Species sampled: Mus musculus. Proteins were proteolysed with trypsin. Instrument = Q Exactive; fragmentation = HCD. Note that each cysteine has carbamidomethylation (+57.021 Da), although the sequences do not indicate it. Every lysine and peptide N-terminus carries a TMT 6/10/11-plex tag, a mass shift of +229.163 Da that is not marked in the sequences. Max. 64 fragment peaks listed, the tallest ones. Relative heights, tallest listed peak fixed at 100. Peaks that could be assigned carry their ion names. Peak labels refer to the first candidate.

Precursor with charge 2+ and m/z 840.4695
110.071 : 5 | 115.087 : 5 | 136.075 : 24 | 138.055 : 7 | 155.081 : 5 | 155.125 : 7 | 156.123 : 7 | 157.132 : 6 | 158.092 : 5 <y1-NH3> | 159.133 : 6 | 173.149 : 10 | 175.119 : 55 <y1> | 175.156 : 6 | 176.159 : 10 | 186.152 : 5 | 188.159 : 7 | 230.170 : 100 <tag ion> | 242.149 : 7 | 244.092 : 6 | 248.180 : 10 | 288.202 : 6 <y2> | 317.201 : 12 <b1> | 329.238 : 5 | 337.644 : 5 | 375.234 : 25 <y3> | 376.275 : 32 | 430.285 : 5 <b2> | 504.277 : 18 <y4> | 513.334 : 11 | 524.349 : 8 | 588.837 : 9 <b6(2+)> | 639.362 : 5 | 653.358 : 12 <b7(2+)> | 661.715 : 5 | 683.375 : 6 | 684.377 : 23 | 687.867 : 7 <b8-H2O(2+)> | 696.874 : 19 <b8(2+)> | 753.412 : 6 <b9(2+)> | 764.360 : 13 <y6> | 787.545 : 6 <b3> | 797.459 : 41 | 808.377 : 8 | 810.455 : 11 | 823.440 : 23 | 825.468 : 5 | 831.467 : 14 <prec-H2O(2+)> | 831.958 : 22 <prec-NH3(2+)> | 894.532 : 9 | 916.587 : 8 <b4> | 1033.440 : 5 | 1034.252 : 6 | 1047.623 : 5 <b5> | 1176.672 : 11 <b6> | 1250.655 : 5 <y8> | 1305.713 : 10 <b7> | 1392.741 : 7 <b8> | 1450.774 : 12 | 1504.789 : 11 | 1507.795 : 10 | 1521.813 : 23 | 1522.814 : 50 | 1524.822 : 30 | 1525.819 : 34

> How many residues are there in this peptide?
10 amino acid residues.

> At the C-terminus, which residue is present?
It is arginine (R).

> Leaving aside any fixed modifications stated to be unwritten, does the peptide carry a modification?
No reportable modification.

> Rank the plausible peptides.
{"SLKEMEESIR": "99%"}

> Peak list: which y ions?
y1, y2, y3, y4, y6 and y8.

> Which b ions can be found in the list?
b1, b2, b3, b4, b5, b6, b7, b8 and b9.

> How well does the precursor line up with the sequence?
The calculated m/z comes out at 840.4738, for an error of -5.1 ppm.

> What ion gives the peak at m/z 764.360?
The signal at m/z 764.360 corresponds to y6, namely the last 6 residues (MEESIR), charge 1+.